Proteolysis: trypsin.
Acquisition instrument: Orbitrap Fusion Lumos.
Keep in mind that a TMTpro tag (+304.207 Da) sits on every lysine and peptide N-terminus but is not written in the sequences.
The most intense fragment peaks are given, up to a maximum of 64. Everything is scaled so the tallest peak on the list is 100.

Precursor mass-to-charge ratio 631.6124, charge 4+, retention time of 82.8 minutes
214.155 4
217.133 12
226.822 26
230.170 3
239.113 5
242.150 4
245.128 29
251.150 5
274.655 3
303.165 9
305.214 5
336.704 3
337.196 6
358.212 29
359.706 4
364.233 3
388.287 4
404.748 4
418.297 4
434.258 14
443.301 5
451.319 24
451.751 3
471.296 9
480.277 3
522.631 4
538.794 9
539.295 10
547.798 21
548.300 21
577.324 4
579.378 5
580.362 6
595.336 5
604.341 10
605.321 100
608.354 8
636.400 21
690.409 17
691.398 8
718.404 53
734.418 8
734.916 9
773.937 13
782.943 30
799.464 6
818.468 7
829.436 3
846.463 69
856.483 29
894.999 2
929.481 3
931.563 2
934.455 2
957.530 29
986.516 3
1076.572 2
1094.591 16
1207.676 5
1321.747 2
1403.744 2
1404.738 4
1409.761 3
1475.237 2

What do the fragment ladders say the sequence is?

With m/z 631.6124 and charge 4+, the precursor has a neutral mass of 2522.420 Da.

y series from the C-terminal end, starting value H2O + H+ (19.018):
y1 451.319: +432.301 = K(+304.21)
y2 579.378: +128.059 = Q
y3 636.400: +57.022 = G
y4 799.464: +163.064 = Y
y5 856.483: +57.019 = G
y6 957.530: +101.047 = T
y7 1094.591: +137.061 = H
y8 1207.676: +113.085 = L/I
What remains between the final y ion and the whole peptide (MH+)? 1315.75 = residues left unassigned

b ladder from the N-terminus, baseline proton = 1.007:
b1 434.258: +433.251 = E with the terminal +304.21
b2 548.300: +114.042 = N
b3 605.321: +57.021 = G
b4 718.404: +113.083 = L/I
b5 846.463: +128.059 = Q

Given the precursor mass, the b ion at 846.463 and the y ion at 1207.676 break bonds that are 470.30 apart: residues left unassigned

These singly charged ions give only part of the sequence: ENGLQ(470.30 Da)LHTGYGQK. L is written for L/I.

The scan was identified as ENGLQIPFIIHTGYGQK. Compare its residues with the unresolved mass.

- IPFI: calculated 470.289, observed 470.30
Peptide mass: 2522.414 Da (calculated).

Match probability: 0.99
What each peak is: y1 451.319, y2 579.378, y3 636.400, y4 799.464, y5 856.483, y6 957.530, y7 1094.591, y7^2 547.798, y8 1207.676, y8^2 604.341, y10^2 734.418, y11^2 782.943, b1 434.258, b2 548.300, b3 605.321, b4 718.404, b5 846.463, y7-H2O 1076.572, y7-H2O^2 538.794, y8-H2O^2 595.336, y11-H2O^2 773.937, y13-NH3^2 894.999, b5-NH3 829.436, a3 577.324, a4 690.409, a5 818.468, internal-LQ-CO 214.155, internal-PF-CO 217.133, internal-HT 239.113, internal-LQ 242.150, internal-PF 245.128, internal-IH 251.150, internal-IPF 358.212, internal-IIH 364.233, internal-IPFI 471.296, internal-PFIIH 608.354, intact tag 305.214, y7-H2O^2+i 539.295, y10^2+i 734.916